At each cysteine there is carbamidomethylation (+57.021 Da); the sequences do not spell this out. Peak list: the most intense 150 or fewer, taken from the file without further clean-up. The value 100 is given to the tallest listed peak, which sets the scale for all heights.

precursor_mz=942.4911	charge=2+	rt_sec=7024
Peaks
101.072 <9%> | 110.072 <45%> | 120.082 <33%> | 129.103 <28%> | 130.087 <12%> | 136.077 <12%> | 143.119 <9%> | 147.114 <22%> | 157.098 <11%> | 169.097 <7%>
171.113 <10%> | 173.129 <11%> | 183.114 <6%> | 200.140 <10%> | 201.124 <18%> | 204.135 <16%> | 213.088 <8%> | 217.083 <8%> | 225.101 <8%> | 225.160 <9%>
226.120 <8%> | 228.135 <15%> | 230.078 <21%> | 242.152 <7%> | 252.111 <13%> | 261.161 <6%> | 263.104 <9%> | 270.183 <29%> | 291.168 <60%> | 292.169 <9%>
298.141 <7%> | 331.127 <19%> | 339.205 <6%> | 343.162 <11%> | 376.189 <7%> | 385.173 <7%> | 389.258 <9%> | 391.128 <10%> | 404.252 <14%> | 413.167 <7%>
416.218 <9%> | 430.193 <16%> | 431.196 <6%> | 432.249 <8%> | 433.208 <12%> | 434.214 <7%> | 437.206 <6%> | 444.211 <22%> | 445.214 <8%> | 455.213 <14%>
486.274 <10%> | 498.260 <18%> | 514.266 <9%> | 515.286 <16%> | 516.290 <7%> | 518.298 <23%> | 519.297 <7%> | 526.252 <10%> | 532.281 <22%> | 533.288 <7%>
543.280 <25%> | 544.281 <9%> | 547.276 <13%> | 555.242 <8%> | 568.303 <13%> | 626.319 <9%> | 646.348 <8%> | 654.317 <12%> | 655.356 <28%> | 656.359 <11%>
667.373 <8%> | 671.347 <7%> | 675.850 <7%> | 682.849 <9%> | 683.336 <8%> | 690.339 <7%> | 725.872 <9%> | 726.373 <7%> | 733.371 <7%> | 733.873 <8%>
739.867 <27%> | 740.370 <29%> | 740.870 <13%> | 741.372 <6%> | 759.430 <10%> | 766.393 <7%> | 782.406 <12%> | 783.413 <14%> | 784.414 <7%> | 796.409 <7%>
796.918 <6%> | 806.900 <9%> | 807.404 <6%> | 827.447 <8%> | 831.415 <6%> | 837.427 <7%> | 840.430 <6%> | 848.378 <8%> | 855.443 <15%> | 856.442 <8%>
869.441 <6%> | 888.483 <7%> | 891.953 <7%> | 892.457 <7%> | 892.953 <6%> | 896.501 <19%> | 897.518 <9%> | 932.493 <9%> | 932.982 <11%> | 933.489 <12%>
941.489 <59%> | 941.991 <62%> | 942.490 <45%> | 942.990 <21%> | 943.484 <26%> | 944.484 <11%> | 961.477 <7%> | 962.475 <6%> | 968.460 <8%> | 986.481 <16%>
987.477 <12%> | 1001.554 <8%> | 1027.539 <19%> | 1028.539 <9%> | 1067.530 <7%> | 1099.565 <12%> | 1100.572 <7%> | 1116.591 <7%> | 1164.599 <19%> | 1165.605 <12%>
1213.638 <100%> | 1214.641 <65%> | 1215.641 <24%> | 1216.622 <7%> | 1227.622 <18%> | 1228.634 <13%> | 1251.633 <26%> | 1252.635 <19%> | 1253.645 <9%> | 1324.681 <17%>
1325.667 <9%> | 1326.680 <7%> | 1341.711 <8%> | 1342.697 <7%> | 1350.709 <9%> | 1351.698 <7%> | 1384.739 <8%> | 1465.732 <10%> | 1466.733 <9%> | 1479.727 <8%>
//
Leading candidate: VTDNLQPDLELVDDAVK
Reliability: secure
Formula: C81H134N20O31
Calculated mass: 1882.9524 Da
Protein match: Cysteine synthase 1 (CAALFM_C704210CA, A0A1D8PRJ1)
Protein positions: 263-279
Observed mass: 1882.968 Da
Fragment assignments:
immonium Q	101.072
y1-H2O	129.103
y1-NH3	130.087
y1	147.114
a2	173.129
b2-H2O	183.114
b2	201.124
b3-H2O	298.141
int TDN	331.127
int LQP	339.205
int DNL	343.162
b4-NH3	413.167
b4	430.193
b4 isotope	431.196
y4	432.249
int TDNL	444.211
int TDNL isotope	445.214
a5	515.286
a5 isotope	516.290
b5-NH3	526.252
b5	543.280
b5 isotope	544.281
y5	547.276
int PDLEL	568.303
y6	646.348
b6-NH3	654.317
int PDLELV	667.373
b6	671.347
y7	759.430
y8	888.483
prec²⁺	942.490
prec²⁺ isotope	942.990
prec²⁺ 2nd isotope	943.484
y9	1001.554
y10-NH3	1099.565
y10-NH3 isotope	1100.572
y10	1116.591
y11	1213.638
y11 isotope	1214.641
y11 2nd isotope	1215.641
y12-NH3	1324.681
y12	1341.711

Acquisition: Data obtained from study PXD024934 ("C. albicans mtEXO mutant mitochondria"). Organism of origin: Candida albicans. Experimental condition: material: isolated mitochondria; extract: FASP trypsin digest. Proteins were digested with trypsin. Fragmentation was carried out by HCD, with LTQ Orbitrap Elite as the instrument.